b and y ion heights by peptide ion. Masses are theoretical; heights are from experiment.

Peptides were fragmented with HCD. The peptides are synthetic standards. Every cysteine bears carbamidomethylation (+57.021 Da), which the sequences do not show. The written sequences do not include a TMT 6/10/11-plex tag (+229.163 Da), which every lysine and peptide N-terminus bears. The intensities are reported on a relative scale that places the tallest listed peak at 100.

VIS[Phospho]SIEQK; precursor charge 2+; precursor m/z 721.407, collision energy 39
(329.239, 100%) = b1
(376.276, 46%) = y1
(504.334, 40%) = y2
(442.323, 30%) = b2
(633.377, 29%) = y3
(833.493, 11%) = y5
(746.461, 8%) = y4

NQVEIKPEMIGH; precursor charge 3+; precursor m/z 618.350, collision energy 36
(156.077, 100%) = y1
(698.914, 81%) = b8 2+
(585.866, 76%) = b6 2+
(213.098, 69%) = y2
(764.434, 60%) = b9 2+
(849.487, 29%) = b11 2+
(700.383, 20%) = b4
(820.976, 19%) = b10 2+
(472.272, 18%) = b2
(571.340, 12%) = b3
(326.182, 10%) = y3
(683.318, 10%) = y6
(344.213, 9%) = b1
(813.467, 9%) = b5
(457.223, 4%) = y4
(634.392, 2%) = b7 2+
(1040.576, 2%) = y7
(520.792, 1%) = y7 2+
(1170.725, 1%) = b6

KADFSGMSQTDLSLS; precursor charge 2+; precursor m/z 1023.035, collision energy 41
(773.492, 100%) = b3
(587.428, 65%) = b1
(598.331, 65%) = b7 2+
(641.847, 53%) = b8 2+
(1064.614, 38%) = b6
(813.914, 33%) = b11 2+
(705.876, 23%) = b9 2+
(1007.593, 18%) = b5
(1195.655, 18%) = b7
(658.465, 15%) = b2
(920.561, 15%) = b4
(219.134, 10%) = y2
(1282.687, 8%) = b8
(756.400, 5%) = b10 2+
(1410.745, 3%) = b9

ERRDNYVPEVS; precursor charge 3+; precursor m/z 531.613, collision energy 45
(532.278, 100%) = b6 2+
(450.746, 83%) = b5 2+
(106.050, 56%) = y1
(581.812, 52%) = b7 2+
(393.725, 35%) = b4 2+
(205.118, 24%) = y2
(359.213, 24%) = b1
(694.860, 24%) = b9 2+
(336.211, 22%) = b3 2+
(630.338, 18%) = b8 2+
(515.314, 9%) = b2
(1063.548, 5%) = b6
(431.214, 4%) = y4

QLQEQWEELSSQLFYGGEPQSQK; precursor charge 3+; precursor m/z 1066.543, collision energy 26
(816.478, 100%) = y5
(1059.563, 69%) = y8
(1002.542, 38%) = y7
(1222.627, 38%) = y9
(1369.695, 31%) = y10
(1413.721, 31%) = b9
(1300.637, 23%) = b8
(408.742, 15%) = y5 2+
(856.473, 15%) = b5
(1042.552, 15%) = b6
(1171.594, 15%) = b7
(1500.753, 15%) = b10
(376.276, 8%) = y1
(591.366, 8%) = y3
(611.817, 8%) = y9 2+
(741.893, 8%) = y11 2+
(849.438, 8%) = y13 2+
(945.520, 8%) = y6
(1482.779, 8%) = y11

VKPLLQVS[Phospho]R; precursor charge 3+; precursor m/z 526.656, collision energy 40
(505.362, 100%) = b5 2+
(343.752, 99%) = b2 2+
(448.820, 99%) = b4 2+
(569.392, 79%) = b6 2+
(329.239, 45%) = b1
(175.119, 37%) = y1
(392.278, 8%) = b3 2+
(618.926, 7%) = b7 2+
(686.497, 7%) = b2
(221.096, 3%) = y3 2+

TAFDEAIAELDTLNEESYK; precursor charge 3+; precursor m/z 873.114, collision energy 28
(998.499, 100%) = y6
(977.514, 82%) = b7
(864.430, 76%) = b6
(376.276, 71%) = y1
(755.414, 63%) = y4
(626.371, 51%) = y3
(1177.594, 50%) = b9
(539.339, 48%) = y2
(884.456, 46%) = y5
(1048.551, 38%) = b8
(1111.583, 27%) = y7
(793.393, 20%) = b5
(1327.658, 20%) = y9
(1290.678, 15%) = b10